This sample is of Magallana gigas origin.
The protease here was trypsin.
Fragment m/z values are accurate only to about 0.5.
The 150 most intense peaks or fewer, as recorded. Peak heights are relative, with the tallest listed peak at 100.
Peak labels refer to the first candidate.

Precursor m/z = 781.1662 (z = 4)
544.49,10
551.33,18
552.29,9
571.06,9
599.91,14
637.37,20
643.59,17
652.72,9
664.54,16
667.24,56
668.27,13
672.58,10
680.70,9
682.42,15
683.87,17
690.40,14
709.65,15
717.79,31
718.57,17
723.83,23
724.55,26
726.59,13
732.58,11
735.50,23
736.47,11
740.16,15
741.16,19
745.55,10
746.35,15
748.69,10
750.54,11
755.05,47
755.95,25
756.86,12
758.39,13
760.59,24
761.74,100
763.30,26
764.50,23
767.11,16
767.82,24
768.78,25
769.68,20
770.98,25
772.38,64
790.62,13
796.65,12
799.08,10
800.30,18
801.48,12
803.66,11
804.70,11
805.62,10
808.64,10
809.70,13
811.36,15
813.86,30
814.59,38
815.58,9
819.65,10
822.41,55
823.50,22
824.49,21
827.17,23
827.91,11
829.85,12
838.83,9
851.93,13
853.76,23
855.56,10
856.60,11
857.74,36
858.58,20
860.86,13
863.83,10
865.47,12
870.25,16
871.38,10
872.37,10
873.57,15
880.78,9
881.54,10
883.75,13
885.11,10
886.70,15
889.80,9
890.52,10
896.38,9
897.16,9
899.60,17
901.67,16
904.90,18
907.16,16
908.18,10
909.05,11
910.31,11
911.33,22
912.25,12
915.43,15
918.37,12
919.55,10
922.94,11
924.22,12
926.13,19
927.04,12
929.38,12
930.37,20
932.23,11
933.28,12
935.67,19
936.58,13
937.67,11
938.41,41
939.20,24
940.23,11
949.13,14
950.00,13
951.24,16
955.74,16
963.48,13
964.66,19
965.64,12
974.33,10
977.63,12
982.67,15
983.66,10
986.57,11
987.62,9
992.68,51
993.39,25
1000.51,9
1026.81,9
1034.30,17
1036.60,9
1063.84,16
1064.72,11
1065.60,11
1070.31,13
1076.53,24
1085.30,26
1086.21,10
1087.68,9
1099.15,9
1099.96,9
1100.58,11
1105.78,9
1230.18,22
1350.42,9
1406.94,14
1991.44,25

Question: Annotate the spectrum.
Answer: 551.33 is y4 | 664.54 is y5 +L | 735.50 is y6 +A | 822.41 is y7 +S | 935.67 is y8 +I | 1036.60 is y9 +T | 748.69 is y14++ | 992.68 is y18++ | 857.74 is b15++ | 964.66 is b17++ +TI | 1350.42 is b25++ | 1406.94 is b26++ +L | 552.29 is y4 isotope | 736.47 is y6 isotope | 823.50 is y7 isotope | 936.58 is y8 isotope

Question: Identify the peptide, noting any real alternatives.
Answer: LQNIEDNVPDKNVFSTIASTISALQLYK (prob. 99%)

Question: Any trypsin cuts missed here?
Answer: 1 left uncut: after K11.

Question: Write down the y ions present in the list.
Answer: y4, y5, y6, y7, y8, y9, y14 and y18.

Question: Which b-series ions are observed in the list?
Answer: b15, b17, b25 and b26.